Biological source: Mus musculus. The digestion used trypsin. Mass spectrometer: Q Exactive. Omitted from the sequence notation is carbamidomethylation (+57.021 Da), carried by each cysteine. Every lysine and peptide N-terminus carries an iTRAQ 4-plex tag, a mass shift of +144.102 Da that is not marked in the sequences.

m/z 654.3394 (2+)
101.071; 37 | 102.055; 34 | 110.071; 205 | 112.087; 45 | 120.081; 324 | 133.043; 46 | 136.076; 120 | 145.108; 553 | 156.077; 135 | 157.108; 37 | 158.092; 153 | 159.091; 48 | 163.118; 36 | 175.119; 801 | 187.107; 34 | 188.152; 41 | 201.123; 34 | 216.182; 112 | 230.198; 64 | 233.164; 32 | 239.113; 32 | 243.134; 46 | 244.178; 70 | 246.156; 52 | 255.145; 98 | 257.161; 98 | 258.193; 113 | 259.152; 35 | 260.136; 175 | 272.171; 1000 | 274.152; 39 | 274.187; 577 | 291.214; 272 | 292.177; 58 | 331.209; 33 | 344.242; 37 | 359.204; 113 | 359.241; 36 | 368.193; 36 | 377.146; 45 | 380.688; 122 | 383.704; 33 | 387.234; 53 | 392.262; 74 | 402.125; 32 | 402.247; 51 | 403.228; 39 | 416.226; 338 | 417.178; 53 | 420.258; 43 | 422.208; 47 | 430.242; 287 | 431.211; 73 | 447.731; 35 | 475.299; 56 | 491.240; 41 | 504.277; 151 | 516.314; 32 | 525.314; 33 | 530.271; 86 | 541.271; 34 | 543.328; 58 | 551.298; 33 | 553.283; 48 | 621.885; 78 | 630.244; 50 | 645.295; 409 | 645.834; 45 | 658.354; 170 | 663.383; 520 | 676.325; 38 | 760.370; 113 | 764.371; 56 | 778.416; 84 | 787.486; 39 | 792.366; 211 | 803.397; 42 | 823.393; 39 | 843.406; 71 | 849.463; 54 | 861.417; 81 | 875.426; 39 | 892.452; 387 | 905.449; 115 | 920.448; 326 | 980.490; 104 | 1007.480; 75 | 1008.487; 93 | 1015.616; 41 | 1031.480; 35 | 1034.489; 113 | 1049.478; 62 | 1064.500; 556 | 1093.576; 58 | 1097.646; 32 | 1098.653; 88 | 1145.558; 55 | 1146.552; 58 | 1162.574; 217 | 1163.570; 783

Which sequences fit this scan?
* VGDNDFLEVR (high)

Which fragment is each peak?
102.055 = immonium E, 112.087 = immonium R-NH3, 120.081 = immonium F, 145.108 = intact tag, 157.108 = y1-H2O, 158.092 = y1-NH3, 175.119 = y1, 216.182 = a1, 244.178 = b1, 257.161 = y2-NH3, 274.187 = y2, 377.146 = int NDF, 402.125 = int GDND, 403.228 = y3, 416.226 = b3, 516.314 = y4, 530.271 = b4, 645.295 = b5, 663.383 = y5, 764.371 = a6, 778.416 = y6, 792.366 = b6, 875.426 = y7-NH3, 892.452 = y7, 905.449 = b7, 1007.480 = y8, 1008.487 = y8+i, 1034.489 = b8, 1064.500 = y9

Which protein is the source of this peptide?
GTP-binding protein 1 (Gtpbp1, O08582), residues 153 to 162.